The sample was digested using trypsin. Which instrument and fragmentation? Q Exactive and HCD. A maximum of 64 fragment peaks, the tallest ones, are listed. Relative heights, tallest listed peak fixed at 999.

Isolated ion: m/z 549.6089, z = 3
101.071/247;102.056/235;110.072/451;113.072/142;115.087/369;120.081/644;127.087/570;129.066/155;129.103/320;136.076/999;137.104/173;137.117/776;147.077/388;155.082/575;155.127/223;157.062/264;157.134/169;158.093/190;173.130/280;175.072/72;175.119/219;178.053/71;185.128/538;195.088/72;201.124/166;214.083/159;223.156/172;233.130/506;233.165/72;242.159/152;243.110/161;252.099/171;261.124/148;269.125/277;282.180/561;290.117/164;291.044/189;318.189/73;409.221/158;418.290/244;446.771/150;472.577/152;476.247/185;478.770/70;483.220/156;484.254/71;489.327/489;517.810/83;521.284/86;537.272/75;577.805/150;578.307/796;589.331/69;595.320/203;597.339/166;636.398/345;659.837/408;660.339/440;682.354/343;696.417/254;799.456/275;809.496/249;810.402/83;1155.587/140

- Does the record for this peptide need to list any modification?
  Yes. What should be reported: a heavy SILAC label on K14 and a heavy SILAC label on R16.

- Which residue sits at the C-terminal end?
  R, that is, arginine.

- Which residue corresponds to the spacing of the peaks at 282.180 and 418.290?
  Gap 136.110: lysine (K) with a heavy SILAC label, residue mass 136.109.

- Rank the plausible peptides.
  SSGPYGGGGQYFAK(+8.01)PR(+10.01) - confident

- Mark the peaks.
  [(185.128, "y1"), (282.180, "y2"), (418.290, "y3"), (489.327, "y4"), (636.398, "y5"), (799.456, "y6"), (521.284, "y9(2+)"), (578.307, "y11(2+)"), (659.837, "y12(2+)"), (472.577, "y13(3+)"), (175.072, "b2"), (157.062, "b2-H2O"), (214.083, "b3-H2O"), (147.077, "a2"), (243.110, "internal GGQ"), (101.071, "imm. Q"), (120.081, "imm. F"), (136.076, "imm. Y"), (660.339, "y12(2+) iso1")]